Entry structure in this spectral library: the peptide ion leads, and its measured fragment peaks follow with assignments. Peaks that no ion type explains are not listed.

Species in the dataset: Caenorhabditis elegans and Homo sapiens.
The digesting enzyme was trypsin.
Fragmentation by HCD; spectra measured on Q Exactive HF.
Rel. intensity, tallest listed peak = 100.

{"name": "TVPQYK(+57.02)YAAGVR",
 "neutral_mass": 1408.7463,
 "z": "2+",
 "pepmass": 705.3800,
 "mzs": [101.0709, 112.0863, 129.0663, 136.0752, 158.0910, 173.1282, 175.1188, 183.1118, 198.1231, 201.1228, 226.1180, 331.2087, 389.1819, 402.2441, 473.2831, 605.3204, 636.3449, 737.3611, 821.4595, 984.5244, 1112.5907, 1209.6355],
 "intensities": [10, 4, 4, 12, 4, 100, 32, 9, 19, 35, 74, 9, 15, 9, 19, 55, 38, 5, 28, 63, 7, 39],
 "assignment": ["immonium Q", "immonium R-NH3", "internal-AG", "immonium Y", "y1-NH3+", "a2+", "y1+", "b2-H2O+", "internal-PQ-CO", "b2+", "internal-PQ", "y3+", "internal-PQY", "y4+", "y5+", "y10++", "y6+", "internal-PQYK(+57.02)Y", "y7+", "y8+", "y9+", "y10+"]}
Confidence in the match: 0.90